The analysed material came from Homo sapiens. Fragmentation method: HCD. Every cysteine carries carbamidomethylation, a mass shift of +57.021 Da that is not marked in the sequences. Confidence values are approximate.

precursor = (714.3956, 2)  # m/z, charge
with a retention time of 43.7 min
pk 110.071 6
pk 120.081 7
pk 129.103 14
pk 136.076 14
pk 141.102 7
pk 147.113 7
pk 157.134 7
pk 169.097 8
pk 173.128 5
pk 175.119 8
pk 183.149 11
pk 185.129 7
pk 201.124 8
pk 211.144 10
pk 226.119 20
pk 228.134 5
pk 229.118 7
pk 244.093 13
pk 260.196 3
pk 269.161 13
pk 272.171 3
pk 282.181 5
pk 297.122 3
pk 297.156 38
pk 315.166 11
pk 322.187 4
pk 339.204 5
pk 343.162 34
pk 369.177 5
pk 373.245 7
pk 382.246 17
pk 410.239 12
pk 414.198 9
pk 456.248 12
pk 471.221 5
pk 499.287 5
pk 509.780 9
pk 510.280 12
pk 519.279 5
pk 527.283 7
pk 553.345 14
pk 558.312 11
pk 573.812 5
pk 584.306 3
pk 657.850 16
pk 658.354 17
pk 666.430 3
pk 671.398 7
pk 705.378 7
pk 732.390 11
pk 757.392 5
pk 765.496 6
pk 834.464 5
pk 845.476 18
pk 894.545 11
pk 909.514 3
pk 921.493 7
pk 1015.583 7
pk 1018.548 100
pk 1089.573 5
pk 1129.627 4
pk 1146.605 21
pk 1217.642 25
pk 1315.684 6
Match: LPAGAPSYIHVFR
Match confidence: 0.99
Error: +3.2 ppm; Matched intensity: 58%; Bonds covered: 11 of 12; Species: Homo sapiens; Measured neutral mass: 1426.777 Da
Matched peaks:
175.119	y1
322.187	y2
558.312	y4
671.398	y5
834.464	y6
921.493	y7
1018.548	y8
509.780	y8 2+
1089.573	y9
1146.605	y10
573.812	y10 2+
1217.642	y11
657.850	y12 2+
211.144	b2
282.181	b3
339.204	b4
410.239	b5
757.392	b8
183.149	a2
382.246	a5
141.102	int(PA-CO)
169.097	int(PA)
226.119	int(PAG)
297.156	int(PAGA)
110.071	imm H
120.081	imm F
136.076	imm Y
658.354	y12 2+ isotope